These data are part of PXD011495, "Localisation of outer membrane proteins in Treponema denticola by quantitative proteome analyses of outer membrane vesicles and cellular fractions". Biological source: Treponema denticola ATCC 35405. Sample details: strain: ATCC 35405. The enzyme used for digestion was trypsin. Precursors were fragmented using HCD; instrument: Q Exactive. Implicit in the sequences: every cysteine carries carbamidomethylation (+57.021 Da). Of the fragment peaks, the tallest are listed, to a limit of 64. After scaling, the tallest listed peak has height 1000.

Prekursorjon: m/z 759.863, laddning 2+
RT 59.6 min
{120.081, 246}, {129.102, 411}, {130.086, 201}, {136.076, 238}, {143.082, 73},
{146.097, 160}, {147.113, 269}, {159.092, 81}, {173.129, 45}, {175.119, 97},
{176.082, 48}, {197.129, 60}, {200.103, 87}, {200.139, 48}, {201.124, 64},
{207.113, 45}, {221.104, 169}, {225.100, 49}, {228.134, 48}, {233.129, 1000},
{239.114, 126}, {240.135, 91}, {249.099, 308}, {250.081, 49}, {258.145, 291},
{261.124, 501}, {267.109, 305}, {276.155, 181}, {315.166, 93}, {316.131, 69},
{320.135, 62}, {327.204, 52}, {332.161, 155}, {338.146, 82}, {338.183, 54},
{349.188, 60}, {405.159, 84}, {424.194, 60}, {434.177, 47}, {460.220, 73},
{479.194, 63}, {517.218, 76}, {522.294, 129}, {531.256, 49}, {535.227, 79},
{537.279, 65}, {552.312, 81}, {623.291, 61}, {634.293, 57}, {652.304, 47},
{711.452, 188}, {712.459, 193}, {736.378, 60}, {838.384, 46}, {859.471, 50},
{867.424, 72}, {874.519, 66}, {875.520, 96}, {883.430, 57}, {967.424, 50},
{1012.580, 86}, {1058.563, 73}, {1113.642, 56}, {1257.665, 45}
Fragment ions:
- 147.113: y1 +K
- 276.155: y2 +E
- 867.424: y6
- 267.109: b2 +EH
- 338.146: b3 +A
- 652.304: b6 +NTV
- 838.384: b7 +W
- 967.424: b8 +E
- 129.102: y1-H2O
- 130.086: y1-NH3
- 258.145: y2-H2O
- 249.099: b2-H2O
- 320.135: b3-H2O
- 434.177: b4-H2O
- 535.227: b5-H2O
- 634.293: b6-H2O
- 239.114: a2
- 315.166: internal NTV
- 424.194: internal HANT
- 479.194: internal WEY
- 136.076: imm(Y)
- 159.092: imm(W)
Putative IDs:
#1 EHANTVWEYIEK [very strong, 99%]
Mods: none
Cleavages seen: 7 of 11
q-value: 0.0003
Protein match: Betaine aldehyde dehydrogenase (gbsA, Q73RK8)
Location: 338-349
Species: Treponema denticola
Residues the ladder does not order: E1-H2, N4-V6, Y9-I10